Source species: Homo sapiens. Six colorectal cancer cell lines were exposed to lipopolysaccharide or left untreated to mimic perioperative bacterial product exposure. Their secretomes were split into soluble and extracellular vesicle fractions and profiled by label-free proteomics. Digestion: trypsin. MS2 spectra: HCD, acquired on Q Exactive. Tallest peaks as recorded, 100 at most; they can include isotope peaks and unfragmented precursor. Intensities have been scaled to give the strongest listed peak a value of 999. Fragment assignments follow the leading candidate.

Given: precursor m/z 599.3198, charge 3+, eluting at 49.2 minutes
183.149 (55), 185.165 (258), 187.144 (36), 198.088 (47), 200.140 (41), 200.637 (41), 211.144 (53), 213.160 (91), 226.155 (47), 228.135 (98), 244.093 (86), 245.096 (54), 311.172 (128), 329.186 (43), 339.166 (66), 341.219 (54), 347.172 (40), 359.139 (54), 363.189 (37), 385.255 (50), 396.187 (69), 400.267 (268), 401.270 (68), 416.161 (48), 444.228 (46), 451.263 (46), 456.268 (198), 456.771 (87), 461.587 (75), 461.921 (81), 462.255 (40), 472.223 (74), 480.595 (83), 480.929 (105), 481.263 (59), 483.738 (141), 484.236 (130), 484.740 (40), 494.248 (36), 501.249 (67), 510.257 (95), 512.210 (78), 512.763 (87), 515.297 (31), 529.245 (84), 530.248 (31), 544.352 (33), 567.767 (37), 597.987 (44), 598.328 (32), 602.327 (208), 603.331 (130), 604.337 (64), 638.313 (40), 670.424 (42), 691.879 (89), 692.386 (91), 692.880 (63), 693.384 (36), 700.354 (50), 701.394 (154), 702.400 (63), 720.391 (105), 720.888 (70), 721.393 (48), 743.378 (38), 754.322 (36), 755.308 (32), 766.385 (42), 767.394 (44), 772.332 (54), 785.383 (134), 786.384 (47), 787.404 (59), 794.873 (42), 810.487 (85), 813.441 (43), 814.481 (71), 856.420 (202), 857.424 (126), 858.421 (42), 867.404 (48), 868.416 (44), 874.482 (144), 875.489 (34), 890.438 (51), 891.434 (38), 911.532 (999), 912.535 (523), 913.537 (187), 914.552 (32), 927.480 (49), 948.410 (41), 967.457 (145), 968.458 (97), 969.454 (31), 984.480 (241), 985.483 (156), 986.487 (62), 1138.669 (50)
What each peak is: -
Match: unidentified
Precursor neutral mass: 1794.938 Da